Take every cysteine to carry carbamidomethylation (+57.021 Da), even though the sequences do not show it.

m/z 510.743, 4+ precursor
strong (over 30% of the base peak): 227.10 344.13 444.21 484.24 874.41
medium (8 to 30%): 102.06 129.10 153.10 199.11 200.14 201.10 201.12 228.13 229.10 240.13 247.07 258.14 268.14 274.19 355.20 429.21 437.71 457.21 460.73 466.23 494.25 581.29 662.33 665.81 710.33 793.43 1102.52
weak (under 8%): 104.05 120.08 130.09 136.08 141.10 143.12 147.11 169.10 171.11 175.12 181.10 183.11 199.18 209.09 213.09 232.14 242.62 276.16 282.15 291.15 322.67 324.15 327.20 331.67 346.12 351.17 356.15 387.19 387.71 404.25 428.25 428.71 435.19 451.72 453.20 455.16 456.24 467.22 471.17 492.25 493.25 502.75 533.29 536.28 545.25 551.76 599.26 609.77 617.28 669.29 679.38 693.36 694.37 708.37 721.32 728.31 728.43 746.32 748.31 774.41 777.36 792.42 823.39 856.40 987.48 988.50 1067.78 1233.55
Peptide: KEPEPEPMDIPDEEKEK
Assignment confidence: high, 99%
Modified residues: none
Formula: C87H138N20O34S
Calculated monoisotopic mass: 2038.9405 Da
Matched intensity: 72%
Bonds covered: 15 of 16
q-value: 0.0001
Source protein: STI1 domain-containing protein (AXG93_2953s1090, A0A176WLB3)
Protein positions: 376-392
Taxon: Marchantia polymorpha
Observed mass: 2038.943 Da
Stretches of unproven order: K1-E2
Labelled peaks: b4 (484.24), y7 (874.41), int(PMD) (344.13), int(EP) (227.10), y11+++ (444.21), y7++ (437.71), y11++ (665.81), y1-H2O (129.10), int(PM-CO) (201.10), immonium E (102.06), b6 (710.33), int(PMDI) (457.21), int(EP-CO) (199.11), b2-H2O (240.13), b2 (258.14), int(PM) (229.10), y9 (1102.52), y8++ (494.25), b4-H2O (466.23), b3 (355.20), int(MD) (247.07), b5 (581.29), y5 (662.33), y1 (147.11), int(EPEP) (453.20), y6 (777.36), b5++ (291.15), int(PD) (213.09), y3 (404.25), a3 (327.20), int(PDEEK) (599.26), y4 (533.29), y10++ (617.28), int(EP-H2O) (209.09), y9++ (551.76), b3-H2O++ (169.10), int(PDEEKE) (728.31), y7-H2O (856.40), y2 (276.16), immonium M (104.05), int(PDEE) (471.17), int(PEP) (324.15), b4-NH3 (467.22), y1-NH3 (130.09), int(PMDIPD) (669.29), int(EPE) (356.15), y5++ (331.67), y5-H2O++ (322.67), int(EEK) (387.19), b5-H2O++ (282.15), y7-H2O++ (428.71), b4++ (242.62), a4 (456.24)

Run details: The sample was sourced from Marchantia polymorpha. Experimental condition: run type: fraction series; material: thallus with rhizoids; pooled conditions: Tak-1, Tak-2, Mpfer-1, Mpmri-1; extract: strong cation exchange fractionation; fraction: SCX fraction 5. Digestion was done with trypsin. Mass spectrometer Q Exactive Plus, fragmentation HCD.